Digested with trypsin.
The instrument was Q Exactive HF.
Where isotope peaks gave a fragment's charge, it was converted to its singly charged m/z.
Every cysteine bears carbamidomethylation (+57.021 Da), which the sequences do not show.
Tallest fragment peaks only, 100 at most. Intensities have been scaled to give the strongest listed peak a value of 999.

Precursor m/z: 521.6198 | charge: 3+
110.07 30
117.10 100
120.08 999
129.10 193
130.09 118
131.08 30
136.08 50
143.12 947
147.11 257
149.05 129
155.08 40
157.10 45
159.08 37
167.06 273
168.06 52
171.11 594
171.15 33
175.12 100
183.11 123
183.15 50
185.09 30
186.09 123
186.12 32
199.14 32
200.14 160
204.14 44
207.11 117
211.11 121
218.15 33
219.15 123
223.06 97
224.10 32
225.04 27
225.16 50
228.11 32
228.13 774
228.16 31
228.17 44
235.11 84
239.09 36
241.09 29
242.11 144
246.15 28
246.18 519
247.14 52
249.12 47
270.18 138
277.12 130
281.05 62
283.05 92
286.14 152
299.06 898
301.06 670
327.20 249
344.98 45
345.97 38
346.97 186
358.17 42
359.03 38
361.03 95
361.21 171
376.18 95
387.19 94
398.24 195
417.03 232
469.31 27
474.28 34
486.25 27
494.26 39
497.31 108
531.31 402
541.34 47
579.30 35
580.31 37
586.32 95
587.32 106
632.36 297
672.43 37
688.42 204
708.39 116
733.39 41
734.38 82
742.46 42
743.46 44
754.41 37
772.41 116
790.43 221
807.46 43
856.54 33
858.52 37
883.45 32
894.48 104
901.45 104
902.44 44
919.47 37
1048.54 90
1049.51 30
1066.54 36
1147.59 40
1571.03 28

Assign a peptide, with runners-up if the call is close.
AVVQVFEGTTGIDVK
ID confidence: 0.99
Alternative assignments: none

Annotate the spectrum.
120.08 -> imm. F | 129.10 -> y1-18 | 130.09 -> y1-17 | 131.08 -> int. GT-28 | 143.12 -> a2 | 147.11 -> y1 | 159.08 -> int. GT | 171.11 -> b2 | 171.15 -> int. VV-28 | 199.14 -> int. VV | 200.14 -> int. VQ-28 | 219.15 -> int. VF-28 | 228.13 -> int. VQ | 228.17 -> y2-18 | 246.18 -> y2 | 247.14 -> int. VF | 249.12 -> int. FE-28 | 270.18 -> b3 | 277.12 -> int. FE | 286.14 -> int. GID | 327.20 -> int. VVQ | 358.17 -> int. VFE-18 | 361.21 -> y3 | 376.18 -> int. VFE | 387.19 -> int. TGID | 398.24 -> b4 | 469.31 -> a5 | 497.31 -> b5 | 531.31 -> y5 | 632.36 -> y6 | 772.41 -> y8-18 | 790.43 -> y8 | 901.45 -> y9-18 | 902.44 -> y9-17 | 919.47 -> y9 | 1048.54 -> y10-18 | 1049.51 -> y10-17 | 1066.54 -> y10 | 1147.59 -> y11-18

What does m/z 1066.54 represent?
The m/z 1066.54 peak is y10, meaning the last 10 residues (FEGTTGIDVK), charge 1+.

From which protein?
Vacuolar proton pump subunit B (BJF96_g7959, A0A2J8ER40), residues 65 to 79.

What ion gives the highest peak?
The ion imm. F gives the peak at m/z 120.08; it corresponds to the immonium ion of phenylalanine.